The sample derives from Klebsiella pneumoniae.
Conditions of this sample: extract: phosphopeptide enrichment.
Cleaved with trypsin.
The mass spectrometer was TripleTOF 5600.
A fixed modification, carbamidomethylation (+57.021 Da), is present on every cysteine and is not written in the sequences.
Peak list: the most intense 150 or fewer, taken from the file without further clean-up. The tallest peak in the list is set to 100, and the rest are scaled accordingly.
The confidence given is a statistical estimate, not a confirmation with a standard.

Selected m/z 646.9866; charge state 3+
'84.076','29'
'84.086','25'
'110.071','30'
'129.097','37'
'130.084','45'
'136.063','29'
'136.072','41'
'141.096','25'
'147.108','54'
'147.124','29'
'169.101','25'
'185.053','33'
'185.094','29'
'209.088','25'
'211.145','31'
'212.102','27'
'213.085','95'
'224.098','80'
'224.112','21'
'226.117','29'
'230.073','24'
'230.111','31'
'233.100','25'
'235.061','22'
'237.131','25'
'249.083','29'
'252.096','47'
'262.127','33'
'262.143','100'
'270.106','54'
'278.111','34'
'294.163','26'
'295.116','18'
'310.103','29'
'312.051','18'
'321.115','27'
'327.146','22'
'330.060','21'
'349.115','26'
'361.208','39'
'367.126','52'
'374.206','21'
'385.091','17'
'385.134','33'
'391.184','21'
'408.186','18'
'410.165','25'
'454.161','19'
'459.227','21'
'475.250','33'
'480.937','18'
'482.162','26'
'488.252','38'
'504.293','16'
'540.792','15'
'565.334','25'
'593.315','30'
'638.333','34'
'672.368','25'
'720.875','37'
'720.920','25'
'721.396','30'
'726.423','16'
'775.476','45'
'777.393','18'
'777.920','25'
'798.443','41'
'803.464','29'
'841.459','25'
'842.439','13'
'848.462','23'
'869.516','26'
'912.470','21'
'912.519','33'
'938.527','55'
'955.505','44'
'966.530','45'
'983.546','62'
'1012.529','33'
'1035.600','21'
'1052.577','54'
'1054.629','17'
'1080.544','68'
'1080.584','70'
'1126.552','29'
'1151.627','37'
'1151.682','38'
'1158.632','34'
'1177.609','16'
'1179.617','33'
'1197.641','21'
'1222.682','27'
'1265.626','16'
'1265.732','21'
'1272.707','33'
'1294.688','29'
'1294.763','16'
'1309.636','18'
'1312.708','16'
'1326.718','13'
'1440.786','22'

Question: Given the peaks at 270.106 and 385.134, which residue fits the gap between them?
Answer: Here the gap is 115.028, a match for aspartate (D) with its residue mass of 115.027.

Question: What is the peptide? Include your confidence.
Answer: DGPDNPANGPRPLYNVDK
Match confidence: confident
Alternatives: none

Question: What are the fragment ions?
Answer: 130.084 is y1-NH3 | 252.096 is b3-H2O | 262.143 is y2 | 270.106 is b3 | 361.208 is y3 | 367.126 is b4-H2O | 385.134 is b4 | 475.250 is y4 | 482.162 is b5-NH3 | 638.333 is y5 | 672.368 is y12^2 | 720.875 is y13^2 | 777.920 is y14^2 | 848.462 is y7 | 912.470 is y17^2 | 1158.632 is y10 | 1326.718 is y12-NH3 | 1440.786 is y13

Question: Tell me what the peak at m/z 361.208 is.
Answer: At m/z 361.208 the ion is y3, which denotes the last 3 residues (VDK), charge 1+.